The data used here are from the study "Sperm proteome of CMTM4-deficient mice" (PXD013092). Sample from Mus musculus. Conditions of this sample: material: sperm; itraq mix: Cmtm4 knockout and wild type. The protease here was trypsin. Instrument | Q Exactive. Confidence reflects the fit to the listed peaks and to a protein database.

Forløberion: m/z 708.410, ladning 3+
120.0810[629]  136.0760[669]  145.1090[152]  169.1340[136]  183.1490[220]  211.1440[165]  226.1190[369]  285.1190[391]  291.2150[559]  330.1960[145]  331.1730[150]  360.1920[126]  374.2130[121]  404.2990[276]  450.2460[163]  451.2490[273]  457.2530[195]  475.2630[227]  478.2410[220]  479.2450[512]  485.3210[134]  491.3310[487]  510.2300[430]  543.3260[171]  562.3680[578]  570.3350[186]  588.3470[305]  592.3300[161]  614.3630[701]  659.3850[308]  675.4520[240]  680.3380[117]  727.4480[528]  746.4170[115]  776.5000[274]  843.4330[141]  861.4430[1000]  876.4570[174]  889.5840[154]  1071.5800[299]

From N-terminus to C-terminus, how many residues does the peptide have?
18 residues.

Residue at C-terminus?
Lysine, i.e. K.

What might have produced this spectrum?
[iTRAQ4plex]-ASATLASDPLYLTLASLK[iTRAQ4plex], confident, 99%

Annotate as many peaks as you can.
291.2150: y1; 404.2990: y2; 491.3310: y3; 562.3680: y4; 675.4520: y5; 776.5000: y6; 889.5840: y7; 374.2130: b3; 475.2630: b4; 588.3470: b5; 659.3850: b6; 746.4170: b7; 861.4430: b8; 1071.5800: b10; 457.2530: b4-H2O; 570.3350: b5-H2O; 843.4330: b8-H2O; 183.1490: internal PL-CO; 211.1440: internal PL; 136.0760: Imm-Y; 145.1090: tag ion

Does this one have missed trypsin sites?
None present.